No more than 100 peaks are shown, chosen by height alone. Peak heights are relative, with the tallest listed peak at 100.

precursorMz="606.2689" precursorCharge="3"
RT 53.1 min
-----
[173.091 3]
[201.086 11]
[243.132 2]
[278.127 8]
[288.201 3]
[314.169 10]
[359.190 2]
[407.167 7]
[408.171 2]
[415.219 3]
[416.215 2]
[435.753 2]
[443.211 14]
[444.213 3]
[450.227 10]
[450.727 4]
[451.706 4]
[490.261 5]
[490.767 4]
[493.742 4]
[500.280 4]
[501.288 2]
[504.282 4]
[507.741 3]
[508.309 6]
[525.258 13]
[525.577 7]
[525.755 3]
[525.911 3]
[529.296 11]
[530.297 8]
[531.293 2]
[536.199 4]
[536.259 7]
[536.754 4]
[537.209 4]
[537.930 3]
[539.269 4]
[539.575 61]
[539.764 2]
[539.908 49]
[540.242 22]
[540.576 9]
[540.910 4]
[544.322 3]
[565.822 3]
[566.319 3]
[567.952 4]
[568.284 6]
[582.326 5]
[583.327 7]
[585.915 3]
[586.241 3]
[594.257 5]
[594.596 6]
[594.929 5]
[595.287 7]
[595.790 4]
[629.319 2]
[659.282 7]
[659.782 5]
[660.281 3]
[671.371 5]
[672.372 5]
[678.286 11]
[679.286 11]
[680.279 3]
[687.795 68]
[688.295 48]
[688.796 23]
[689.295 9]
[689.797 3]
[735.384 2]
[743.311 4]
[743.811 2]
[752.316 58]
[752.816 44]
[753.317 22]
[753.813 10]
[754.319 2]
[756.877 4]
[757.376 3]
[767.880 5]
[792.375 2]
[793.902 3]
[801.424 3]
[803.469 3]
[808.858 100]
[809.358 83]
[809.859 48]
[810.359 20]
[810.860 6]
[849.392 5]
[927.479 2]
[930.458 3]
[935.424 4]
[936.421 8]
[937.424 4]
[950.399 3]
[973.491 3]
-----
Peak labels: {"173.09": "a2", "201.09": "b2", "243.13": "EL internal", "314.17": "b3", "415.22": "a4", "443.21": "b4", "444.21": "b4 M+1", "450.23": "y8++", "450.73": "y8++ M+1", "507.74": "y9++", "539.58": "y15+++", "539.91": "y15+++ M+1", "540.24": "y15+++ M+2", "540.58": "y15+++ M+3", "544.32": "y5", "659.28": "y12++", "659.78": "y12++ M+1", "660.28": "y12++ M+2", "687.80": "y13++", "688.30": "y13++ M+1", "688.80": "y13++ M+2", "689.30": "y13++ M+3", "743.31": "y14-H2O++", "743.81": "y14-H2O++ M+1", "752.32": "y14++", "752.82": "y14++ M+1", "753.32": "y14++ M+2", "753.81": "y14++ M+3", "808.86": "y15++", "809.36": "y15++ M+1", "809.86": "y15++ M+2", "810.36": "y15++ M+3"}
Best candidate: AELEGDMGDSHMGLQAR - 0.99
Elemental formula: C72H117N23O28S2; Calculated monoisotopic mass: 1815.7880 Da; Backbone bonds with an ion: 7 of 16; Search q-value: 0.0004; Precursor neutral mass: 1815.785 Da; Residues whose order the peaks leave open: A1-E2, D6-G8, S10-M12, G13-R17

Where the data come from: Digestion of the proteins employed trypsin. Spectra were acquired by CID fragmentation; the instrument was LTQ Orbitrap Velos.